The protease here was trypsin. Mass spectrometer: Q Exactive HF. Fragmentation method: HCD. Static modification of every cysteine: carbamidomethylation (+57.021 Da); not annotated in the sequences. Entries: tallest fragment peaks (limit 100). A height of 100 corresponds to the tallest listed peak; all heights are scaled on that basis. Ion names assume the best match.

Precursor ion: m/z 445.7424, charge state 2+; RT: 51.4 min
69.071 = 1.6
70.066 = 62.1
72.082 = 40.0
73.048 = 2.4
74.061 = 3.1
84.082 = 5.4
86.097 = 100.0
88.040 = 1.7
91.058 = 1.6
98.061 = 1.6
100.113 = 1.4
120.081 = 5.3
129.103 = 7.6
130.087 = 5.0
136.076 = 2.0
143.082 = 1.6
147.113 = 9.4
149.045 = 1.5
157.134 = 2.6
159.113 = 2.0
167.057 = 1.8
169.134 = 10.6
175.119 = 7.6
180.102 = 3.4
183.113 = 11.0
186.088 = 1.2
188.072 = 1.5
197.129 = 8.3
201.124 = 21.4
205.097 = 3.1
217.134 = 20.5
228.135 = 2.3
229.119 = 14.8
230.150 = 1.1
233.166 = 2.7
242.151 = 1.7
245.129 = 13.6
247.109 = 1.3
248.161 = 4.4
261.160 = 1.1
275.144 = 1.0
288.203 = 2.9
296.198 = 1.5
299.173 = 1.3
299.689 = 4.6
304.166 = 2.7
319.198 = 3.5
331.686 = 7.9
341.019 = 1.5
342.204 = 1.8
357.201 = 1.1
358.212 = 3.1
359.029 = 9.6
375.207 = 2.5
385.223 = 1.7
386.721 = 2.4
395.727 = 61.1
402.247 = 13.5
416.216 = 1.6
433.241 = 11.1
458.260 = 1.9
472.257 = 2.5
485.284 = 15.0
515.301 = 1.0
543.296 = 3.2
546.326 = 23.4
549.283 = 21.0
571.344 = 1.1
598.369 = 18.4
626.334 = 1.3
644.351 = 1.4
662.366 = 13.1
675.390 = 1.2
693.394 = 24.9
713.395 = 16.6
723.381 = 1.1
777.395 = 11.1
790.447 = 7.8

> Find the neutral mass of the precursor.
Mass (neutral) 889.470 Da, computed as (m/z − 1.00728) × 2.

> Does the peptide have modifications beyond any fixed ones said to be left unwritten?
Yes, namely oxidation on M4.

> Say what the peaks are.
imm(L/I) (86.097); a2 (201.124); y4 (549.283); y5-CH4SO (598.369); y6-CH4SO (713.395); y4-CH4SO (485.284); b2 (229.119); y3 (402.247); y5 (662.366); y6 (777.395); y5^2 (331.686); y1 (175.119); y5-CH4SO^2 (299.689); y2 (288.203); b3 (342.204); imm(D) (88.040); y3-NH3 (385.223); y4^2 (275.144)

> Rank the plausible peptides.
  LDIM(ox)NLR: 0.99
Likely co-fragmented peptide: VPFINATK/2 at m/z 445.26, with y1 (147.113); b2 (197.129); y2 (248.161); y3 (319.198); y4 (433.241); y5 (546.326); y6 (693.394); y7 (790.447)